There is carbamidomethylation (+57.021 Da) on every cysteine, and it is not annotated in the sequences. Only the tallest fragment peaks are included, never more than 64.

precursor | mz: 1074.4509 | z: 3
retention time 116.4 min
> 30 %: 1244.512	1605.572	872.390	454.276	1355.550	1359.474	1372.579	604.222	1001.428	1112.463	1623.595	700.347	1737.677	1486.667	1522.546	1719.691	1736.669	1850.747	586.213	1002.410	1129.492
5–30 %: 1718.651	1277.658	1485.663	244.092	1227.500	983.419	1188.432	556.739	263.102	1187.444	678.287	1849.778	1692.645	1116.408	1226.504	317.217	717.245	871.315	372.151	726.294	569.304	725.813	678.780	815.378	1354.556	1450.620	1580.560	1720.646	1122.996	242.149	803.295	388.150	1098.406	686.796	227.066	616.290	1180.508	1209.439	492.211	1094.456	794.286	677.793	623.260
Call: (pyro)-QEFDTMEDHAGDYTLLQDQEGDMDHGLK (prob. 0.99)
Molecular formula: C135H197N35O53S2 | Calculated monoisotopic mass: 3220.3237 Da | Explained intensity: 82% | Backbone bonds with an ion: 18 of 27 | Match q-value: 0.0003 | Protein: Microtubule-associated protein tau (Mapt, P10637) | Protein positions: 6-33 | Organism: Mus musculus | Observed mass: 3220.331 Da
Peak identities: 242.149 (internal-LQ) | 244.092 (internal-QD) | 263.102 (internal-FD) | 317.217 (y3) | 372.151 (internal-QDQ) | 388.150 (b3) | 454.276 (y4) | 492.211 (y9-18(2+)) | 556.739 (y10-17(2+)) | 569.304 (y5) | 586.213 (b5-18) | 604.222 (b5) | 677.793 (y12-18(2+)) | 678.287 (y12-17(2+)) | 686.796 (y12(2+)) | 700.347 (y6) | 717.245 (b6-18) | 803.295 (b14-18(2+)) | 815.378 (y7) | 872.390 (y8) | 983.419 (y9-18) | 1001.428 (y9) | 1112.463 (y10-17) | 1116.408 (b9) | 1129.492 (y10) | 1187.444 (b10) | 1226.504 (y11-18) | 1227.500 (y11-17) | 1244.512 (y11) | 1354.556 (y12-18) | 1355.550 (y12-17) | 1359.474 (b12) | 1372.579 (y12) | 1485.663 (y13) | 1486.667 (y13 isotope) | 1522.546 (b13) | 1605.572 (b14-18) | 1623.595 (b14) | 1718.651 (b15-18) | 1736.669 (b15) | 1737.677 (b15 isotope) | 1849.778 (b16)

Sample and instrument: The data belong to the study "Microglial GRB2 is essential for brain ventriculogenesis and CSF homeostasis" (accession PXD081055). The biological material was derived from Mus musculus. Sample conditions: material: whole brain; genotype: wild type (Grb2 fl/fl control). Proteolysis was carried out with trypsin. These are HCD spectra acquired on Q Exactive Plus.